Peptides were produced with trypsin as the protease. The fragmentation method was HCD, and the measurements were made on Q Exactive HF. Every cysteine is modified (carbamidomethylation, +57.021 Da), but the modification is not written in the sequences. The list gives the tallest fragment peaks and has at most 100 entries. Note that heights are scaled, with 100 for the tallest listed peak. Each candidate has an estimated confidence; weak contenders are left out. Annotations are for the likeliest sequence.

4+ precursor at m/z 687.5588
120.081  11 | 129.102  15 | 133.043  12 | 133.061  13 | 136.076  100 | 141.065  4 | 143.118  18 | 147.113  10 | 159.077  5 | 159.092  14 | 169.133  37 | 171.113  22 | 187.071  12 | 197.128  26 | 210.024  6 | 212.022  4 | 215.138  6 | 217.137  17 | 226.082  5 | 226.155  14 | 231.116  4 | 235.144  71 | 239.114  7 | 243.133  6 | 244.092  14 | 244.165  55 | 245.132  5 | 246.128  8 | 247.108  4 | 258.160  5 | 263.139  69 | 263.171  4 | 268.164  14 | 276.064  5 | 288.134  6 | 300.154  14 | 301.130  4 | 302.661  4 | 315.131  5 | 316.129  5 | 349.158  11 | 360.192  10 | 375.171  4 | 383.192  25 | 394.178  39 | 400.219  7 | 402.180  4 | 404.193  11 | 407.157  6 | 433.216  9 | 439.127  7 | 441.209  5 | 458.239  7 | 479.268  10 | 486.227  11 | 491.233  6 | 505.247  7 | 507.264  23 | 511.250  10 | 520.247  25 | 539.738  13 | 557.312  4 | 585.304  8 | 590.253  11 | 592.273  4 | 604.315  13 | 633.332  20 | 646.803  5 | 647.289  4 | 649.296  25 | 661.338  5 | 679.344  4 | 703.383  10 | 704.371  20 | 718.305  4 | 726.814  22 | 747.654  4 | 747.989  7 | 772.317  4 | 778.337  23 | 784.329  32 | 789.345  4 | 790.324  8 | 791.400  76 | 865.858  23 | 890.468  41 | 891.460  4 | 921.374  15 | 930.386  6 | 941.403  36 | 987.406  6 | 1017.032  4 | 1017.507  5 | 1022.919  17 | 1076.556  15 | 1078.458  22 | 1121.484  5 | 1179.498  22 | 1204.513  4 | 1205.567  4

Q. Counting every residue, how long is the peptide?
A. Residue count: 23.

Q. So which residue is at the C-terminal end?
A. K, lysine.

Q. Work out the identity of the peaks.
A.
y1 +K 147.113
y2 +P 244.165
y3 +C 404.193
y4 +T 505.247
y5 +S 592.273
y6 +G 649.296
y7 +E 778.337
y8 +Y 941.403
y9 +H 1078.458
y9^2+ 539.738
y10 +T 1179.498
y10^2+ 590.253
y11^2+ +I 646.803
y12^2+ +C 726.814
y13^2+ +D 784.329
y14^2+ +Y 865.858
y16^2+ +DQ 987.406
y17^2+ +A 1022.919
y19^3+ +PV 747.654
b2 +YV 263.139
b3 +M 394.178
b4 +L 507.264
b5 +P 604.315
b6 +V 703.383
b9 +ADQ 1017.507
y1-H2O 129.102
y2-H2O 226.155
y12-NH3^2+ 718.305
y15-NH3^2+ 921.374
b2-H2O 245.132
a2 235.144
a4 479.268
internal VA-CO 143.118
internal AD-CO 159.077
internal PV-CO 169.133
internal VA 171.113
internal AD 187.071
internal PV 197.128
internal IT 215.138
internal VM 231.116
internal TH 239.114
internal DQ 244.092
internal PVA 268.164
internal DC 276.064
internal HY 301.130
internal ADQ 315.131
internal CIT 375.171
internal PVAD 383.192
internal DQY 407.157
internal YDC 439.127
internal PVADQ 511.250
imm C(cam) 133.043
imm Y 136.076
y19^3+ M+1 747.989

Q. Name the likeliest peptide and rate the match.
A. YVMLPVADQYDCITHYEGSTCPK
Conf.: high

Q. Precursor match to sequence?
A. The calculated m/z equals 687.5592; accordingly, the error equals -0.6 ppm.

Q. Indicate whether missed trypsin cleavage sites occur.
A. Missed sites: 0.

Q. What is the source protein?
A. Haptoglobin-related protein (HPR, P00739), residues 240 to 262.

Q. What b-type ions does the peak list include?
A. b2, b3, b4, b5, b6 and b9.